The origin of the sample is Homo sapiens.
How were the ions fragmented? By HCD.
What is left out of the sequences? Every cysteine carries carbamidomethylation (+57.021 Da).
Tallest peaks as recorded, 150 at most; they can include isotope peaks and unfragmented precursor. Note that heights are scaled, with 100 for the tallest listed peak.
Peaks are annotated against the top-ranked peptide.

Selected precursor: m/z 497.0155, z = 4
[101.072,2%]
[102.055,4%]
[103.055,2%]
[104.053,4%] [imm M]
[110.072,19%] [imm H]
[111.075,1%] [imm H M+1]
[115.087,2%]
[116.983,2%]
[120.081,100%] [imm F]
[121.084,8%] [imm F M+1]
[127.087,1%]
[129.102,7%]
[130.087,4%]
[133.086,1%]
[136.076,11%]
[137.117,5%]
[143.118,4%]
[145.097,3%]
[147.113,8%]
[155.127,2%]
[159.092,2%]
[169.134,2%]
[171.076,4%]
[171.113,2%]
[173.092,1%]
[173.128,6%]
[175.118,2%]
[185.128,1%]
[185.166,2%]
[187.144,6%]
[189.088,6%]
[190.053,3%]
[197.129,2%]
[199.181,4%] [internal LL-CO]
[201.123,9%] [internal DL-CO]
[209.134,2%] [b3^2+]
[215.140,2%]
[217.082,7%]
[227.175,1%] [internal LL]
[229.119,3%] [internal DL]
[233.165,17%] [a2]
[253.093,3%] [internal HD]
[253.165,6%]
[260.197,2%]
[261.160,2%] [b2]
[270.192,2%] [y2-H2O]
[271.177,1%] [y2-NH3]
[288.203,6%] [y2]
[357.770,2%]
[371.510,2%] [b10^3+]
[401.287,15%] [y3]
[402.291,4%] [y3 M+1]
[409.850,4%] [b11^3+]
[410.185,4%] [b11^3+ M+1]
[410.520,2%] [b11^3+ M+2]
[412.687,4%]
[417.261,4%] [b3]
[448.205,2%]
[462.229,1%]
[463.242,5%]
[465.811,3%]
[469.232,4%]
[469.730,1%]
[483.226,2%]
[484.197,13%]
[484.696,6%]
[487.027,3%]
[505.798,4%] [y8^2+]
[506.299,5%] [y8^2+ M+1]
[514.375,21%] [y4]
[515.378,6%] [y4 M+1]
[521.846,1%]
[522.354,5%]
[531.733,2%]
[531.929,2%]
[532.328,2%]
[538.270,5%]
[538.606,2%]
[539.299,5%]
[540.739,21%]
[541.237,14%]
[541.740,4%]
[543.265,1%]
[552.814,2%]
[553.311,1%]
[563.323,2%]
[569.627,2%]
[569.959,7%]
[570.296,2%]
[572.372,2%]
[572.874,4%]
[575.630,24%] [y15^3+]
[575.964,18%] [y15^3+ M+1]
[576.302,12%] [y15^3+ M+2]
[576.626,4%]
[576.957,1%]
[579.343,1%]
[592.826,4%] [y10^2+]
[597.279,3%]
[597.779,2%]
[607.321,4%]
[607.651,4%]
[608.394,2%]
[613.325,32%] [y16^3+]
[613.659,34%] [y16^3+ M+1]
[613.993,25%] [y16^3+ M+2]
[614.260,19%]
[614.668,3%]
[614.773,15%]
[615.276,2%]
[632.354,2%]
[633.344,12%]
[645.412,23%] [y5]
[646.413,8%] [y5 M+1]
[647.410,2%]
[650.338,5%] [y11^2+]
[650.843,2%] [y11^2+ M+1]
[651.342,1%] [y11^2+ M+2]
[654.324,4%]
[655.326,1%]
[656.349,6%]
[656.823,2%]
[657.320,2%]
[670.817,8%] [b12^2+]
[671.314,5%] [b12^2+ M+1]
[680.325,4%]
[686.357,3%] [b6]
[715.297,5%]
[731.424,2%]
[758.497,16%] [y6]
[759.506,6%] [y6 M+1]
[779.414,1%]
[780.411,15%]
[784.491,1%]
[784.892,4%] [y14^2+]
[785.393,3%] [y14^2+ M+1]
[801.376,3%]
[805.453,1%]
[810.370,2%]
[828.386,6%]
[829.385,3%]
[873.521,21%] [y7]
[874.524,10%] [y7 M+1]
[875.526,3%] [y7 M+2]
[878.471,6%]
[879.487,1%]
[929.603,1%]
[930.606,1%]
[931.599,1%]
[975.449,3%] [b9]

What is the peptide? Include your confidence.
{"FLRPGDDSSHDLMLLRL": "99%"}